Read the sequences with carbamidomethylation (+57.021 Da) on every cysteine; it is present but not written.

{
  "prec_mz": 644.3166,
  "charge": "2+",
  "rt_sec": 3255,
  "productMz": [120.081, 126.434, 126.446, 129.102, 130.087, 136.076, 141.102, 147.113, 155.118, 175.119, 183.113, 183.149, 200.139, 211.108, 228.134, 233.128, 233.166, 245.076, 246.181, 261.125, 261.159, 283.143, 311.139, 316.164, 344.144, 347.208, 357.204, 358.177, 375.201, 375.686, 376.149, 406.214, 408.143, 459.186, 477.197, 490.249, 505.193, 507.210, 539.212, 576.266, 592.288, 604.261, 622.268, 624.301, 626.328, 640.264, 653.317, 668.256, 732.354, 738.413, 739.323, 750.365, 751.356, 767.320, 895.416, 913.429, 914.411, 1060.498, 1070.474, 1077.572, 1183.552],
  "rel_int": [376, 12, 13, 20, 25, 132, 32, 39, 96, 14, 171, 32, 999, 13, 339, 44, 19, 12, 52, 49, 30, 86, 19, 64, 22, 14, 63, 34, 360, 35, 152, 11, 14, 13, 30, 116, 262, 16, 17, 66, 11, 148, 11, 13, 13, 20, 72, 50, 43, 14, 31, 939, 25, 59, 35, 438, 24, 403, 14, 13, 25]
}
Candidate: NLFYPYDEVK (firm)
Modified residues: none; Molecular formula: C62H86N12O18; Source protein: alpha-1,3-glucan synthase (SMACR_05986, A0A8S8ZUS7); Position in protein: 662-671; Protein's organism: Sordaria macrospora; Measured neutral mass: 1286.619 Da; Order not shown by the fragments: N1-L2, D7-E8
Ion assignments: {"immonium F": 120.081, "y(1)-H2O": 129.102, "y(1)-NH3": 130.087, "immonium Y": 136.076, "y(1)": 147.113, "a(2)": 200.139, "b(2)-NH3": 211.108, "b(2)": 228.134, "internal YP-CO": 233.128, "internal LF-CO": 233.166, "internal DE": 245.076, "y(2)": 246.181, "internal YP": 261.125, "internal LF": 261.159, "internal FY-CO": 283.143, "internal FY": 311.139, "internal DEV": 344.144, "a(3)": 347.208, "b(3)-NH3": 358.177, "b(3)": 375.201, "y(6)++": 375.686, "internal PYD": 376.149, "internal YDE": 408.143, "y(4)": 490.249, "internal PYDE": 505.193, "internal YDEV": 507.210, "internal YPYD": 539.212, "internal PYDEV": 604.261, "y(5)": 653.317, "y(6)-H2O": 732.354, "y(6)": 750.365, "y(7)": 913.429, "y(8)": 1060.498}

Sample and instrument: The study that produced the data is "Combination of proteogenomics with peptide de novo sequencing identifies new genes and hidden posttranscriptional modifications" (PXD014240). Origin (species): Sordaria macrospora. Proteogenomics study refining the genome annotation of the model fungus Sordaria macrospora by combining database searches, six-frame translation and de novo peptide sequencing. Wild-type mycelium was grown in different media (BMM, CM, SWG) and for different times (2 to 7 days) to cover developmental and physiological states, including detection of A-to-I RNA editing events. Sample details: strain: R19027 (wild type); genotype: wild type; genome: PRJNA391581; material: mycelium; time: 7 days; medium: BMM liquid medium; method: trypsin digestion, pH 8. The protease here was trypsin.